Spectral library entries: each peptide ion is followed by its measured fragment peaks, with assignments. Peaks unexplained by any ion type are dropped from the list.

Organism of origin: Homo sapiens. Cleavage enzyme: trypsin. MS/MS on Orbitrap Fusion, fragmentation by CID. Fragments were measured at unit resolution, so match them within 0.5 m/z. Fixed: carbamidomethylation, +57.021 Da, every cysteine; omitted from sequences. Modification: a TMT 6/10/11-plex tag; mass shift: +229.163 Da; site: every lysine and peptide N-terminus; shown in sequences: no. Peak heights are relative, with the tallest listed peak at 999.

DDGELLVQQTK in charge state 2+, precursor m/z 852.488
```
345.25=176 "b1",
376.28=270 "y1",
460.19=759 "b2",
477.42=227 "y2",
605.29=245 "y3",
646.27=387 "b4",
716.25=247 "y4-NH3",
733.30=623 "y4",
734.42=101 "y4 M+1",
759.27=541 "b5",
760.31=97 "b5 M+1",
832.37=817 "y5",
843.61=999 "parent-H2O++",
872.26=713 "b6",
873.45=109 "b6 M+1",
945.40=299 "y6",
971.34=706 "b7",
1058.37=268 "y7",
1059.43=96 "y7 M+1",
1099.47=292 "b8",
1244.44=731 "y9",
1245.50=185 "y9 M+1",
1328.44=94 "b10",
1359.68=186 "y10"
```
Est. probability: 0.90